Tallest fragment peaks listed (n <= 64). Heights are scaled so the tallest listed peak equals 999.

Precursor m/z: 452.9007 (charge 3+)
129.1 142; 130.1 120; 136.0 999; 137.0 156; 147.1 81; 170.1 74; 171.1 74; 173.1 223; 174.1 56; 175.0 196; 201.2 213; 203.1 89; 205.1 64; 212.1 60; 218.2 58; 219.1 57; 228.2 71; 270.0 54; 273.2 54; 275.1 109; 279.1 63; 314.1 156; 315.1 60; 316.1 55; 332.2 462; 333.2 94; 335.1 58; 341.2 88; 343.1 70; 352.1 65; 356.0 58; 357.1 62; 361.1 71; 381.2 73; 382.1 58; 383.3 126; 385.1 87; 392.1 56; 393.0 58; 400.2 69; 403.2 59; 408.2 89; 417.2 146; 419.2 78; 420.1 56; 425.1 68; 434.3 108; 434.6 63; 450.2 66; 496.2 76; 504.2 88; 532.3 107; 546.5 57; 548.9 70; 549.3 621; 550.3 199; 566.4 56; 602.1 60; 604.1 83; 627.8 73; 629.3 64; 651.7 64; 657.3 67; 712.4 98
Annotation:
y1-H2O 129.1
immonium Y 136.0
y1 147.1
a2 173.1
b2 201.2
y2 218.2
y5++ 275.1
b3-H2O or b6-H2O++ 314.1
b3 332.2
b4 403.2
y4-H2O 434.3
b5 532.3
y5 549.3
y5 isotope 550.3
y6 712.4
Possible peptides:
  SLMAELYPSFAK	99%
PTMs: none
Monoisotopic mass: 1355.6795 Da
Precursor error: +0.5 ppm
Cleavages seen: 8 of 11
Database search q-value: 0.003
Source protein: Photosystem I P700 chlorophyll a apoprotein A1 (psaA, Q10VT7)
Position in protein: 247-258
Taxon: Trichodesmium erythraeum
Neutral mass: 1355.680 Da
Order taken from the database: S1-L2, P8-F10

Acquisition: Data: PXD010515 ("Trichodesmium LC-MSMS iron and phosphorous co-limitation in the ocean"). In terms of species, the sample is from Trichodesmium erythraeum IMS101. The sample: strain: IMS101. Proteins were proteolysed with trypsin. Acquisition was done on Orbitrap Fusion. Fragment masses are of low resolution, good to about 0.5 m/z.